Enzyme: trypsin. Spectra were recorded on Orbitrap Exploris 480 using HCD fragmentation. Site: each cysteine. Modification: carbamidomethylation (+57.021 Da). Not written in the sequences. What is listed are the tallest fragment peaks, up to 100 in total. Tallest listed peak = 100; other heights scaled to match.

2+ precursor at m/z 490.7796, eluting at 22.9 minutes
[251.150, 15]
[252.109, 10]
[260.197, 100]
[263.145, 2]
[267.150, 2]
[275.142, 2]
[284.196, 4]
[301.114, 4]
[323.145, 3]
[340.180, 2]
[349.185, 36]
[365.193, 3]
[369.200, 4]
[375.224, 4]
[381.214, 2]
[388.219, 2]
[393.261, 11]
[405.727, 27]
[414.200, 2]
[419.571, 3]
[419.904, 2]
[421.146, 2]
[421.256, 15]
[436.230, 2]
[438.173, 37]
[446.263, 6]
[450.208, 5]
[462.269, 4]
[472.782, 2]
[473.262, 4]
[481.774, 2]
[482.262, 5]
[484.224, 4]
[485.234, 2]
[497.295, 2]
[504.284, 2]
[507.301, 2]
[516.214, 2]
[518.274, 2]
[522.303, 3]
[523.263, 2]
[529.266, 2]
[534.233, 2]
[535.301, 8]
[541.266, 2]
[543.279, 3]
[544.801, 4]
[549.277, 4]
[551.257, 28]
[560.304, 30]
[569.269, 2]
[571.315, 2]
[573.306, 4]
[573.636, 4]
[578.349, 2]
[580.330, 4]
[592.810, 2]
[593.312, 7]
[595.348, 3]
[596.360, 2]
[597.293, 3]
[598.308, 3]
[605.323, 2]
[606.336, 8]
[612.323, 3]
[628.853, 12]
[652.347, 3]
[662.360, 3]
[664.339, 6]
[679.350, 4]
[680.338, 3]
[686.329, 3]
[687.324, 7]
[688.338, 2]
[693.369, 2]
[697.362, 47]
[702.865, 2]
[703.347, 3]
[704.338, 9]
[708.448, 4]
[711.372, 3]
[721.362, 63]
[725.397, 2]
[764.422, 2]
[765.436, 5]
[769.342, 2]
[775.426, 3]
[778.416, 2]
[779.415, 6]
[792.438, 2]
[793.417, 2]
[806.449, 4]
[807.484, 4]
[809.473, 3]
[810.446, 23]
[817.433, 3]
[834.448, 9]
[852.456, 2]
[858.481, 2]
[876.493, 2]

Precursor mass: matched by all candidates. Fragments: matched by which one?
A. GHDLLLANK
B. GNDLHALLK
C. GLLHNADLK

Choice C, GLLHNADLK. Matching the b and y ions to the spectrum gives 2 for A, 5 for B and 15 for C.

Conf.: confident
Peak identities: {"251.150": "int(LH)", "252.109": "int(HN)", "260.197": "y2", "284.196": "b3", "301.114": "int(NAD)", "323.145": "int(HNA)", "340.180": "y6-H2O 2+", "349.185": "y6 2+", "365.193": "int(LHN)", "375.224": "y3", "393.261": "a4", "405.727": "y7 2+", "414.200": "int(NADL)", "421.256": "b4", "436.230": "int(LHNA)", "438.173": "int(HNAD)", "446.263": "y4", "462.269": "y8 2+", "481.774": "parent-H2O 2+", "482.262": "parent-NH3 2+", "507.301": "a5", "518.274": "b5-NH3", "535.301": "b5", "543.279": "y5-NH3", "560.304": "y5", "606.336": "b6", "679.350": "y6-H2O", "680.338": "y6-NH3", "693.369": "a7", "697.362": "y6", "703.347": "b7-H2O", "704.338": "b7-NH3", "721.362": "b7", "792.438": "y7-H2O", "793.417": "y7-NH3", "806.449": "a8", "810.446": "y7", "834.448": "b8"}